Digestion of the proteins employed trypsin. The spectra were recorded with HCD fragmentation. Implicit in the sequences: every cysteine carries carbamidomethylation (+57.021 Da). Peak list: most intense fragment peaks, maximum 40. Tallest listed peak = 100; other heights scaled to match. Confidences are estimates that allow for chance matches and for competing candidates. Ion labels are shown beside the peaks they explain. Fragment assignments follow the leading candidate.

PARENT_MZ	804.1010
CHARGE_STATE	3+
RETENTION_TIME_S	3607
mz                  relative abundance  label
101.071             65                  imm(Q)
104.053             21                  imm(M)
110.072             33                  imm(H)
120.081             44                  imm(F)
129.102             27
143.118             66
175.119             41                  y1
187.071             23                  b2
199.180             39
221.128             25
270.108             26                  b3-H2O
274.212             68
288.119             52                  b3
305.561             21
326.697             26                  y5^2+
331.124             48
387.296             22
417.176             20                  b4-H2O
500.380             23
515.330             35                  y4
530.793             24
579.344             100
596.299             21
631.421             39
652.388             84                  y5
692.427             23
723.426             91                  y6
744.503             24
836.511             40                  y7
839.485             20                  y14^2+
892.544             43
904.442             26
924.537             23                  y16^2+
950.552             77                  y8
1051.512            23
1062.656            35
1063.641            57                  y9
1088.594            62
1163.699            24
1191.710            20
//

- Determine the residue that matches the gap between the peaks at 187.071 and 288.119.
  The two peaks differ by 101.048; this matches threonine (T), residue mass 101.048.

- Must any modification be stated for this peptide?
  No modifications to list.

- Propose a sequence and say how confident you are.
  ADTFQGLKNLMQLNLAHNILR
Match probability: 0.90

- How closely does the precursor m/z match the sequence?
  m/z calculated: 804.1056. Resulting error: -5.8 ppm.

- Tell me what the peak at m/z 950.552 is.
  That peak, m/z 950.552, is y8: the last 8 residues (NLAHNILR), charge 1+.

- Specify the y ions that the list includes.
  y1, y4, y5, y6, y7, y8, y9, y14 and y16.

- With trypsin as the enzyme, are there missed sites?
  1, namely after K8.